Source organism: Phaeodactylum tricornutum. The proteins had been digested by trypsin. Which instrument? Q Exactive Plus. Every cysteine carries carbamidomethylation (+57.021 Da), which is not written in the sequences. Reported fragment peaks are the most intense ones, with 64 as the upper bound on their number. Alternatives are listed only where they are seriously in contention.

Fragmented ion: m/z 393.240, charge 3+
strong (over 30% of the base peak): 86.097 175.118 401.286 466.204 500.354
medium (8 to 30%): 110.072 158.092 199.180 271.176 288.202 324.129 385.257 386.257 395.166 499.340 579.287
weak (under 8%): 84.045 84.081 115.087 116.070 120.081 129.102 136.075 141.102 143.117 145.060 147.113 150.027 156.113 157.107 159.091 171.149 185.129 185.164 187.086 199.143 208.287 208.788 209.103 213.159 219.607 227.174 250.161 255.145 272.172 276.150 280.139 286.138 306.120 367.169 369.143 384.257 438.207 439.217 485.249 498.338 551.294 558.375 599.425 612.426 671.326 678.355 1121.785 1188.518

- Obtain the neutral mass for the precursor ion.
  1176.698 Da [(m/z − 1.00728) × 3].

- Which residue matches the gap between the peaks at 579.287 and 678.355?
  Difference 99.068, in line with valine (V) (residue mass 99.068).

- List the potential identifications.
  DAHAAIVVLLR (confidence 0.99)

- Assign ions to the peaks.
  immonium L/I 86.097
b5 466.204
y4 500.354
y3 401.286
y1 175.118
b6 579.287
b4 395.166
y2 288.202
internal-LL-CO 199.180
b3 324.129
immonium H 110.072
y2-NH3 271.176
y1-NH3 158.092
internal-IV-CO 185.164
internal-LL 227.174
y5 599.425
b7 678.355
a6 551.294
internal-IV 213.159
internal-VV-CO 171.149
internal-AH 209.103
a5 438.207
internal-AHA 280.139
a4 367.169
y3-NH3 384.257
internal-VV 199.143
b3-H2O 306.120
internal-AI 185.129
y1-H2O 157.107

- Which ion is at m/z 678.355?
  m/z 678.355 is labelled b7, which refers to the first 7 residues (DAHAAIV), charge 1+.